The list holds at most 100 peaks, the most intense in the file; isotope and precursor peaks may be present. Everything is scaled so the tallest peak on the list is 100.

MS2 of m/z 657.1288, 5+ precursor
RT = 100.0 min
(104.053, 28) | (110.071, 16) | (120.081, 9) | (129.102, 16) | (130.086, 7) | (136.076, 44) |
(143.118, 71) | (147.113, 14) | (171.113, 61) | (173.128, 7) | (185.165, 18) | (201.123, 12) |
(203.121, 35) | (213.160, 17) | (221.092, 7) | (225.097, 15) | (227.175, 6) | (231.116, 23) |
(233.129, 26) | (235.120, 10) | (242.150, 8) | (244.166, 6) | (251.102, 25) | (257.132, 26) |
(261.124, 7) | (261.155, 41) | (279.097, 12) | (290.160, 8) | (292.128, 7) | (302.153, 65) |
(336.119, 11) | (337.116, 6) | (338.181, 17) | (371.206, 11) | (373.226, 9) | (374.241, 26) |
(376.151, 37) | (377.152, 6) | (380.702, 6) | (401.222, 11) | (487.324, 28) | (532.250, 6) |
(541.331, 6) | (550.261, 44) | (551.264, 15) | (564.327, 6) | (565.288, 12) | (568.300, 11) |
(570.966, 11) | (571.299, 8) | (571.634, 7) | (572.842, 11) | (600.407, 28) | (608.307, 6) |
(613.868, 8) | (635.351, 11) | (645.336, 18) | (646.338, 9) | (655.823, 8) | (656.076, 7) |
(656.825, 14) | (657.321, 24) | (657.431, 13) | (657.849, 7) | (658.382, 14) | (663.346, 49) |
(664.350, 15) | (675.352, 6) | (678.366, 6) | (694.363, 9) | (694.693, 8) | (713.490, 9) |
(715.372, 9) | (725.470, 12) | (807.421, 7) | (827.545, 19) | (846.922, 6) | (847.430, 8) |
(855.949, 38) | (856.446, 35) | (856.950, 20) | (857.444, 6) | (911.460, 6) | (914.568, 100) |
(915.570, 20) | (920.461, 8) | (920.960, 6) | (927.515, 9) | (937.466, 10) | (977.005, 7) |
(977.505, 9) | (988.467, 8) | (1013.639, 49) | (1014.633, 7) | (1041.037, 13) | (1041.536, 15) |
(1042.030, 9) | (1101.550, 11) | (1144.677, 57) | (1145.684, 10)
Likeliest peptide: HSLPDLPYDYGALEPHINAQIMQLH[+57.0215]HSK
Probability correct: 75%
Not ruled out: HSLPDLPYDYGALEPHINAQIMQLHH[+57.0215]SK 10%
Positional isomers that this scan does not fully resolve.
Observed mass: 3280.608 Da
Fragment matches for the first candidate:
147.113 → y1
371.206 → y3
565.288 → y4
678.366 → y5
937.466 → y7
807.421 → y13++
855.949 → y14++
570.966 → y14+++
920.461 → y15++
977.005 → y16++
675.352 → y17+++
1041.037 → y18++
694.363 → y18+++
911.460 → y23+++
225.097 → b2
338.181 → b3
550.261 → b5
663.346 → b6
380.702 → b7++
129.102 → y1-H2O
130.086 → y1-NH3
847.430 → y14-NH3++
532.250 → b5-H2O
645.336 → b6-H2O
635.351 → a6
242.150 → internal GAL
292.128 → internal YGA
336.119 → internal DYG
376.151 → internal PYD
104.053 → immonium M
110.071 → immonium H
136.076 → immonium Y
377.152 → internal PYD 13C
551.264 → b5 13C
571.299 → y14+++ 13C
571.634 → y14+++ 13C2
646.338 → b6-H2O 13C
664.350 → b6 13C
694.693 → y18+++ 13C
856.446 → y14++ 13C
856.950 → y14++ 13C2
857.444 → y14++ 13C3
920.960 → y15++ 13C
977.505 → y16++ 13C
1041.536 → y18++ 13C
1042.030 → y18++ 13C2

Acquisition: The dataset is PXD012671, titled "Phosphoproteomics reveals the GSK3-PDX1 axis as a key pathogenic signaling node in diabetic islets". Species listed for the study: Homo sapiens and Mus musculus. Sample conditions: material: pancreatic islets. Proteins were digested with trypsin. Fragmentation was carried out by HCD, with Q Exactive as the instrument.